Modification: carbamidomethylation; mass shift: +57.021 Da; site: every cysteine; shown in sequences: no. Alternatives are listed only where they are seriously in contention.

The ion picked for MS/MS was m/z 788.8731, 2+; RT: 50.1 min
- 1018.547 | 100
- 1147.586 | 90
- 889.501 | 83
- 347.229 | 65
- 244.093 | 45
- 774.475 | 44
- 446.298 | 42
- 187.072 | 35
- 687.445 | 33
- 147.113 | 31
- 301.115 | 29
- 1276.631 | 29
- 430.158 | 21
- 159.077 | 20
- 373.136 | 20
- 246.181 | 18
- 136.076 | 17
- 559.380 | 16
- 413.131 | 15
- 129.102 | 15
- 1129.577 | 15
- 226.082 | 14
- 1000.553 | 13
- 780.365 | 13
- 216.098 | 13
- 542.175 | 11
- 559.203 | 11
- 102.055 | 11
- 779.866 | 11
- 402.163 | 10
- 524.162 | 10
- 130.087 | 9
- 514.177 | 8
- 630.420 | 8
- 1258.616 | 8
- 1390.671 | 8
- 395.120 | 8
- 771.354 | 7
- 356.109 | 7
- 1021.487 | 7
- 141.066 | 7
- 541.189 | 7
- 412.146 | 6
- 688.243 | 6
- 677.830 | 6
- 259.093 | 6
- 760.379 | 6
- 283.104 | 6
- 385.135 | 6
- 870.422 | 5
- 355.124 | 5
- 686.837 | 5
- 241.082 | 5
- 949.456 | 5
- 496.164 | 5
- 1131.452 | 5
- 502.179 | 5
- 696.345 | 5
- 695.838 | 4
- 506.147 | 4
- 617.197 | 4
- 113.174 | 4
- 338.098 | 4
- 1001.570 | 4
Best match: GENEEEDSGAIVTVK
Confidence: near certain
Molecular formula: C64H105N17O29 | Calculated monoisotopic mass: 1575.7264 Da | Matched intensity: 87% | Bond coverage: 13 of 14 | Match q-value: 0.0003 | Neutral mass: 1575.732 Da | Residues the ladder does not order: G1-E2
Fragment matches: y1 147.113, y2 246.181, y3 347.229, y4 446.298, y5 559.380, y6 630.420, y7 687.445, y8 774.475, y9 889.501, y10 1018.547, y11 1147.586, y12 1276.631, y13 1390.671, y13++ 695.838, b2 187.072, b3 301.115, b4 430.158, b5 559.203, b6 688.243, b11 1131.452, y1-H2O 129.102, y1-NH3 130.087, y11-H2O 1129.577, y12-H2O 1258.616, y13-H2O++ 686.837, b3-H2O 283.104, b4-H2O 412.146, b4-NH3 413.131, b5-H2O 541.189, b5-NH3 542.175, a2 159.077, a4 402.163, parent-H2O++ 779.866, parent-NH3++ 780.365, internal-SGA 216.098, internal-EN-H2O 226.082, internal-EE-H2O 241.082, internal-EN 244.093, internal-EE 259.093, internal-ENE-H2O 355.124, internal-ENE 373.136, internal-ENEE 502.179, E immonium 102.055, y13++ isotope 696.345

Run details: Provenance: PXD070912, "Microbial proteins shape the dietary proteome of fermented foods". Conditions of this sample: material: tempeh; extract: SDS lysate, S-Trap tryptic peptides. The proteins underwent trypsin digestion. How were the spectra acquired? On Orbitrap Exploris 480, using HCD.